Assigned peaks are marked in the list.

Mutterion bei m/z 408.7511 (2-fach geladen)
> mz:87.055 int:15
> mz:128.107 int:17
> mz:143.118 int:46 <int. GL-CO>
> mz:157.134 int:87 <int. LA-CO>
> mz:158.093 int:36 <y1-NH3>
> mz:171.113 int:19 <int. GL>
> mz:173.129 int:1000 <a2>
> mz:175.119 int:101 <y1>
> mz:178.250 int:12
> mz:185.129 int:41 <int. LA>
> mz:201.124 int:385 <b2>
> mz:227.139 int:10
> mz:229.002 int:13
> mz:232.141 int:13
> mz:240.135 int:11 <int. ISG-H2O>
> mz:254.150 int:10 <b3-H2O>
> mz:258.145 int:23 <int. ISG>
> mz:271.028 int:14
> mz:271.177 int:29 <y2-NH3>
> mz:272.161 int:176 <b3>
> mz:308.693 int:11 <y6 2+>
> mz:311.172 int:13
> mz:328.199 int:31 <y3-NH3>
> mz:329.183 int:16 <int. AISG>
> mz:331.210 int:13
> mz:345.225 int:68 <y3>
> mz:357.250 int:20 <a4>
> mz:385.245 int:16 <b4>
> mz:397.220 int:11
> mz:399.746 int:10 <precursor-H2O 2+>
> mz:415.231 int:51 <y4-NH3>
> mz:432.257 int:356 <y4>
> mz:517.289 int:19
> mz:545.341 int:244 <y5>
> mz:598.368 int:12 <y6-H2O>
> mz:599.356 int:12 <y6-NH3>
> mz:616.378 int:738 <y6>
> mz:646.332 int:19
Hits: {"SLAISGLR": 0.99}
PTMs: none | Formula: C35H65N11O11 | Calculated monoisotopic mass: 815.4865 Da | Precursor error: +1.4 ppm | Protein match: Immunoglobulin lambda variable 1-47 (IGLV1-47, P01700) | Specificity: one end was not made by the enzyme

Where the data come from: The sample material stems from Homo sapiens. Sample details: material: blood plasma IgG; clinical group: healthy control. The proteins had been digested by trypsin. Tandem mass spectra were obtained on Orbitrap Fusion Lumos by means of HCD fragmentation.